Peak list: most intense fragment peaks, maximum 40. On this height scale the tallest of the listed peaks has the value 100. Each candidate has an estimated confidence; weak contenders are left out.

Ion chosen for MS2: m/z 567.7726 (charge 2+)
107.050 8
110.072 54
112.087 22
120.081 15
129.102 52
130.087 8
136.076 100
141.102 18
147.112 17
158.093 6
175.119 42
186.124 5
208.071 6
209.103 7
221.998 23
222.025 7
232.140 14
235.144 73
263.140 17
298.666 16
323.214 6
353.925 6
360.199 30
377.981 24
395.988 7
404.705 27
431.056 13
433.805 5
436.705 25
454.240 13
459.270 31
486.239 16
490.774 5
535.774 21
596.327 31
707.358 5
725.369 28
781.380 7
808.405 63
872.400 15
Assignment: YVM[+15.9949]EHVQGR
Estimated confidence: 0.99
PTMs: oxidation on M3
Monoisotopic mass: 1133.5288 Da
Mass error: +1.6 ppm
Bond coverage: 8 of 8
Source protein: Acyl-CoA dehydrogenase family member 11 (ACAD11, Q709F0)
Species: Homo sapiens
Fragment annotation:
y1: 175.119
y2: 232.140
y3: 360.199
y4: 459.270
y5: 596.327
y5++: 298.666
y6: 725.369
y7: 872.400
y7++: 436.705
y8++: 486.239
b2: 263.140
y1-NH3: 158.093
y6-H2O: 707.358
y7-CH4SO: 808.405
y7-CH4SO++: 404.705
y8-CH4SO++: 454.240
a2: 235.144
prec-CH4SO++: 535.774
imm. H: 110.072
imm. R-NH3: 112.087
imm. Y: 136.076

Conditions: Sample source (organism): Homo sapiens. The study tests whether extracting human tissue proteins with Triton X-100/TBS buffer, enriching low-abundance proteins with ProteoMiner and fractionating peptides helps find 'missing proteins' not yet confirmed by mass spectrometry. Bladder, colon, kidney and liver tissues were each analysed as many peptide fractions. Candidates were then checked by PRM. Conditions of this sample: material: liver tissue; method: LC-MS/MS, Q Exactive HF. The experiment used HCD for fragmentation.